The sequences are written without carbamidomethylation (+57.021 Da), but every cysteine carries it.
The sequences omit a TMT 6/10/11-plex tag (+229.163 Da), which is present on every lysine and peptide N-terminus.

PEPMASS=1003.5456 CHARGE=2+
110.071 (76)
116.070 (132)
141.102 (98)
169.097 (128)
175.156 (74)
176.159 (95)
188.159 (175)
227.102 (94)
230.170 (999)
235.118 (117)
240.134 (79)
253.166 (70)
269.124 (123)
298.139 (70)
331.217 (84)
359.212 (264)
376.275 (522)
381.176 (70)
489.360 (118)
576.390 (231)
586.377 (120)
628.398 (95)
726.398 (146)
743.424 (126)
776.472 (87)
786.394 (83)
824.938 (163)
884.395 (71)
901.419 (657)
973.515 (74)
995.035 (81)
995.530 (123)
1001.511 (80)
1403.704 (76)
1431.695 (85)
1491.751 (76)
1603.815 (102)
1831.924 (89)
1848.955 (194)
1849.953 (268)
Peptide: ELRDEEQTAESIK [secure, 99%]
Chemical formula: C79[13C]8H146N20[15N]2O31; Intensity explained: 47%; Backbone bonds with an ion: 8 of 12; Source protein: DNA replication licensing factor MCM6 (MCM6, Q14566)
Ion assignments: 230.170 = whole tag, 331.217 = a1, 359.212 = b1, 376.275 = y1, 489.360 = y2, 576.390 = y3, 628.398 = b3, 726.398 = b4-17, 743.424 = b4, 776.472 = y5, 973.515 = a6, 995.035 = precursor-17^2+, 995.530 = precursor-17^2+ isotope, 1001.511 = b6

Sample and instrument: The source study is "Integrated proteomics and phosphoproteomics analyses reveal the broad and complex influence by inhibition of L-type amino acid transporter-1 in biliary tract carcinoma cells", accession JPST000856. Organism: Homo sapiens. The protein sample was treated with trypsin for digestion. Acquisition instrument: Q Exactive.